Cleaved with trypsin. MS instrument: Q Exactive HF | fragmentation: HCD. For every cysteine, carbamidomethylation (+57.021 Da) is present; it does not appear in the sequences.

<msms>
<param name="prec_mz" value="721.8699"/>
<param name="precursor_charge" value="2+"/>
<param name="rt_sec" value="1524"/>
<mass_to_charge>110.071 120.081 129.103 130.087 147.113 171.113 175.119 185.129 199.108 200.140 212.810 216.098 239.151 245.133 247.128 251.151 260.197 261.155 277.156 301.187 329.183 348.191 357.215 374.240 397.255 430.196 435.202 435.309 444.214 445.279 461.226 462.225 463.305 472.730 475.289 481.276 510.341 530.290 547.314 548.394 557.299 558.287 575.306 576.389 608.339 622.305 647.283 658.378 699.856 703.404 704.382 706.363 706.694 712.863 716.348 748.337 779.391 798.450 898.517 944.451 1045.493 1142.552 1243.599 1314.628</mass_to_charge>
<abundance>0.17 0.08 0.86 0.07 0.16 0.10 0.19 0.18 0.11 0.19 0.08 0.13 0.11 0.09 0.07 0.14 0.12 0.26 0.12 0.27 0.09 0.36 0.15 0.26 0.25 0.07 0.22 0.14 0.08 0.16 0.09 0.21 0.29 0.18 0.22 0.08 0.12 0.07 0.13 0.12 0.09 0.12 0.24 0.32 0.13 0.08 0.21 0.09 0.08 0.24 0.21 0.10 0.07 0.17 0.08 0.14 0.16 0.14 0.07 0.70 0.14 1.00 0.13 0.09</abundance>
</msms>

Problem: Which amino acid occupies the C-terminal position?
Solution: That is arginine (R).

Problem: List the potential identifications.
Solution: KATPTPVTPDMER
Posterior probability: 99%
Runners-up: -

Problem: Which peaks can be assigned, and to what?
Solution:
y(1): 175.119
y(3): 435.202
y(5): 647.283
y(6): 748.337
y(8): 944.451
y(8) 2+: 472.730
y(9): 1045.493
y(10): 1142.552
y(11): 1243.599
y(11) 2+: 622.305
y(12): 1314.628
b(2): 200.140
b(3): 301.187
b(5)-H2O: 481.276
parent-H2O 2+: 712.863

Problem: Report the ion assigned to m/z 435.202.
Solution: That's y(3) at m/z 435.202, in other words the last 3 residues (MER), charge 1+.

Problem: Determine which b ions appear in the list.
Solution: b2 and b3.

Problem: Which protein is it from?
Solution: Nebulin (Neb, A0A571BF58), residues 7229 to 7241.